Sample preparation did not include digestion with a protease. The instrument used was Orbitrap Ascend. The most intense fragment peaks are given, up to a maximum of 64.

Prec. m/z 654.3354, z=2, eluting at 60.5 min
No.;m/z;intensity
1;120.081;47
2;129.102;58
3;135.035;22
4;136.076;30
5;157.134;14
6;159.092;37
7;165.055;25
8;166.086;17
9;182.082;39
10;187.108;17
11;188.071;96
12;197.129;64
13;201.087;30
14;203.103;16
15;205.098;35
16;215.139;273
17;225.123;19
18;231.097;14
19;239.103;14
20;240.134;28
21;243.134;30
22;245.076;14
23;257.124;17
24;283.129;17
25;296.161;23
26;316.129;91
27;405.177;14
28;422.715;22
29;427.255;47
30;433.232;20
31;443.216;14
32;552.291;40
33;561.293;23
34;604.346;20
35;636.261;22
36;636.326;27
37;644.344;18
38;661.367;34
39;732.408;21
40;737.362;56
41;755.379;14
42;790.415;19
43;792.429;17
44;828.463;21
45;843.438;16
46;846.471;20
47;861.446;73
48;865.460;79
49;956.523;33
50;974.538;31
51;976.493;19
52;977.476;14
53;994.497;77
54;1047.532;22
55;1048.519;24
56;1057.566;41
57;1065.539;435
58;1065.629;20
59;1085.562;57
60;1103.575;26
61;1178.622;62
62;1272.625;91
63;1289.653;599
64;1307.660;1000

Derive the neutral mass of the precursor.
Neutral mass = 2 × (m/z − 1.00728) = 1306.656 Da.

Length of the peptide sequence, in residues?
Number of residues: 10.

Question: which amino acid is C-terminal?
Tryptophan [W].

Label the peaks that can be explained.
120.081 = immonium F; 159.092 = immonium W; 205.098 = y1; 215.139 = a2; 225.123 = b2-H2O; 243.134 = b2; 296.161 = b3-H2O; 316.129 = y2-H2O; 405.177 = int(FQE); 433.232 = y6^2+; 443.216 = b4; 552.291 = b9^2+; 737.362 = y5; 828.463 = b7-H2O; 846.471 = b7; 865.460 = y6; 956.523 = b8-H2O; 974.538 = b8; 976.493 = y7-H2O; 977.476 = y7-NH3; 994.497 = y7; 1047.532 = y8-H2O; 1048.519 = y8-NH3; 1065.539 = y8; 1085.562 = b9-H2O; 1103.575 = b9; 1178.622 = y9; 1307.660 = p

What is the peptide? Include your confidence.
1. EIAEKKFQEW, probability 0.99

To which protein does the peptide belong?
Coiled-coil domain-containing protein 34 (CCDC34, Q96HJ3), residues 270 to 279.